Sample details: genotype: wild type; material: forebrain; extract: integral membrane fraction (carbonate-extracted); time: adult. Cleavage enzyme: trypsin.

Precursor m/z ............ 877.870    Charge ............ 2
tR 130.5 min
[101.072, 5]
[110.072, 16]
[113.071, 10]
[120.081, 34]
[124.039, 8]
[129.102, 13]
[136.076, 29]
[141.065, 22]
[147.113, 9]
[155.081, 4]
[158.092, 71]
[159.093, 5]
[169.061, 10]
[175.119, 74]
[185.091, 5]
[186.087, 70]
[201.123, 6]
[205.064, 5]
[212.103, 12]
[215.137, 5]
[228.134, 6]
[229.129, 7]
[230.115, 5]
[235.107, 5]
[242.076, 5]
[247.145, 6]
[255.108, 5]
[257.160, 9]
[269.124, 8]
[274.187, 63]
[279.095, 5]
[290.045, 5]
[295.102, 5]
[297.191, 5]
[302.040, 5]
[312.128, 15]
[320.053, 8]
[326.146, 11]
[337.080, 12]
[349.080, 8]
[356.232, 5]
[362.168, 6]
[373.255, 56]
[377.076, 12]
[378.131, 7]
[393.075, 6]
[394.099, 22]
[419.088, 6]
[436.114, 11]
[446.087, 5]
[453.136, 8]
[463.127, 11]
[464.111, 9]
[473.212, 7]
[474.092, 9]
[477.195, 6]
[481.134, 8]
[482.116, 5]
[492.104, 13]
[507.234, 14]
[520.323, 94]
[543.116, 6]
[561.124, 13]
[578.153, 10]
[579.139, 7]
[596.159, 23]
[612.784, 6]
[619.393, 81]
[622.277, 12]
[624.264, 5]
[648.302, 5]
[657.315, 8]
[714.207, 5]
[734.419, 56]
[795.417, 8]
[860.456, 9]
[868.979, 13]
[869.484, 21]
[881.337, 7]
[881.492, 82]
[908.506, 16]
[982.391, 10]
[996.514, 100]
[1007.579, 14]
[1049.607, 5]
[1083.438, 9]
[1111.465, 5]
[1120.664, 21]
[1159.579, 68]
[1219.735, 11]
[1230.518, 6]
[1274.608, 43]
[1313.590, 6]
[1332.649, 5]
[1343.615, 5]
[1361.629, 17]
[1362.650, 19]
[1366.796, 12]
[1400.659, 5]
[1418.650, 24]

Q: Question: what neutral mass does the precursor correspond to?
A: Mass (neutral) 1753.725 Da, computed as (m/z − 1.00728) × 2.

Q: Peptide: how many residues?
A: The peptide is 15 residues long.

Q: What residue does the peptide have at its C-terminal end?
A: It is arginine (R).

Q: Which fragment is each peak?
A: y1 +R at 175.12, y2 +V at 274.19, y3 +V at 373.26, y4 +F at 520.32, y5 +V at 619.39, y6 +D at 734.42, y7 +F at 881.49, y8 +D at 996.51, y9 +Y at 1159.58, y10 +D at 1274.61, y11 +S at 1361.63, y12 +G at 1418.65, b2 +NA at 186.09, b3 +C(triox) at 337.08, b4 +G at 394.10, b5 +S at 481.13, b6 +D at 596.16, y2-NH3 at 257.16, y3-NH3 at 356.23, y11-H2O at 1343.62, y12-H2O at 1400.66, b2-NH3 at 169.06, b3-NH3 at 320.05, b4-NH3 at 377.08, b5-H2O at 463.13, b5-NH3 at 464.11, b6-H2O at 578.15, b6-NH3 at 579.14, a2 at 158.09, internal VF at 247.15, internal DY at 279.10, internal FDV at 362.17, internal DFD at 378.13, internal DFDV at 477.20, imm. F at 120.08, imm. Y at 136.08

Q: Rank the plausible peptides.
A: NAC(triox)GSDYDFDVFVVR
Assignment confidence: 90%

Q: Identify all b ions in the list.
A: b2, b3, b4, b5 and b6.

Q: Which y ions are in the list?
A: y1, y2, y3, y4, y5, y6, y7, y8, y9, y10, y11 and y12.